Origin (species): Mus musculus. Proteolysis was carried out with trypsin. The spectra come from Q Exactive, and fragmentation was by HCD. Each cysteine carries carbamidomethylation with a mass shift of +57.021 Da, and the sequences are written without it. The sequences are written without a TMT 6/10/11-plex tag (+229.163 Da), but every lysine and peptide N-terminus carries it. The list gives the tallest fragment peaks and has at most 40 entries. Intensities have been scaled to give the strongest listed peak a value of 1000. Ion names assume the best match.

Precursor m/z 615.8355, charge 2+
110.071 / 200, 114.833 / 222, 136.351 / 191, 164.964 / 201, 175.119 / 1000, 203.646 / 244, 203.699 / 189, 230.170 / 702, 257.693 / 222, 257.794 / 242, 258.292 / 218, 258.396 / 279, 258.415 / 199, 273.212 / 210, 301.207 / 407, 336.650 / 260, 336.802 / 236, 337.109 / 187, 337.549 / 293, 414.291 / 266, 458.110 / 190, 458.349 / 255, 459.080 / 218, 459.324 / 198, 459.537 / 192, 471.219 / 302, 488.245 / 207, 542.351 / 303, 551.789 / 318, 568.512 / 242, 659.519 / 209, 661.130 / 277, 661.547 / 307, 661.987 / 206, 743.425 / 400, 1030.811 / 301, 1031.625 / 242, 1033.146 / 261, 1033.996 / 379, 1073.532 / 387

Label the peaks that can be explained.
ion	m/z
y_1	175.119
y_4	488.245
b_1	301.207
b_2	414.291
b_3	542.351
b_5	743.425
y_4-NH3	471.219
y_6-NH3^2	336.650
a_1	273.212
whole tag	230.170

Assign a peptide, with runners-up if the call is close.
{"ALQSNPSER": "confident, 98%"}